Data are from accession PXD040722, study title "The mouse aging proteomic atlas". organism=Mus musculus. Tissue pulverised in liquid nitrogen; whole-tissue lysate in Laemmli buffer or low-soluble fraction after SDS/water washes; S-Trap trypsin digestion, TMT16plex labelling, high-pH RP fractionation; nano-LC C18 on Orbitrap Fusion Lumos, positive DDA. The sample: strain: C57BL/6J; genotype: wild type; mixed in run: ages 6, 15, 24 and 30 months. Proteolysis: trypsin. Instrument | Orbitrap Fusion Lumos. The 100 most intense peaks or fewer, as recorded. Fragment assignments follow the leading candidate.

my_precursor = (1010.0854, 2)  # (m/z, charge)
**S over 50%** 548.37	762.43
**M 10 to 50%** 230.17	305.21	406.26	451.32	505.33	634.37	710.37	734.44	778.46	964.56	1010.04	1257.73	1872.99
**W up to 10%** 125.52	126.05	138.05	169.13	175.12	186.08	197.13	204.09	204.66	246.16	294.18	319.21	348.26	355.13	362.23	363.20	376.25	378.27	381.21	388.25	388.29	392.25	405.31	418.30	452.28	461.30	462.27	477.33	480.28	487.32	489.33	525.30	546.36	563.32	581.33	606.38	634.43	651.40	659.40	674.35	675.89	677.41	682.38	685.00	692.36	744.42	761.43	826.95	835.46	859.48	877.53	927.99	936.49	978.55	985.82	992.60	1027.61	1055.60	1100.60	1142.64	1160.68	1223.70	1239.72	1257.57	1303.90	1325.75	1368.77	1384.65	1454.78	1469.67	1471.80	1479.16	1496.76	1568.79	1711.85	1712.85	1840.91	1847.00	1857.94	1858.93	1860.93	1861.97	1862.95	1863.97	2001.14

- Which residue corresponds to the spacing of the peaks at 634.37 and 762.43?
  The two peaks differ by 128.06; this matches glutamine (Q), residue mass 128.06.

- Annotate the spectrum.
  y_1 (451.32) | y_2 (548.37) | y_3 (677.41) | y_4 (778.46) | y_5 (877.53) | y_6 (964.56) | y_8 (1160.68) | y_9 (1257.73) | b_1 (406.26) | b_2 (505.33) | b_3 (634.37) | b_4 (762.43) | b_5 (859.48) | b_7 (1055.60) | b_8 (1142.64) | b_11 (1471.80) | y_3-H2O (659.40) | y_4-NH3 (761.43) | y_9-H2O (1239.72) | y_10-NH3 (1368.77) | b_2-H2O (487.32) | b_4-H2O (744.42) | b_9-H2O (1223.70) | b_11-NH3 (1454.78) | a_1 (378.27) | a_2 (477.33) | a_3 (606.38) | a_4 (734.44) | a_7 (1027.61) | int(PV-CO) (169.13) | int(PV) (197.13) | int(PPV) (294.18) | int(PPVS) (381.21) | int(PPVSV) (480.28) | int(PPVSVT) (581.33) | cleaved tag (305.21)

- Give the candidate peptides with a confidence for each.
  [TMTpro]-TVEQPPVSVTEPK[TMTpro]
Estimated confidence: 99%
Other possibilities: none close

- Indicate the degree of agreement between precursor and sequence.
  Expected m/z 1010.0845; deviation +0.9 ppm.

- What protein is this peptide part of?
  DNA polymerase delta subunit 3 (Pold3, Q9EQ28), residues 260 to 272.

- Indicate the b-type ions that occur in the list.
  b1, b2, b3, b4, b5, b7, b8 and b11.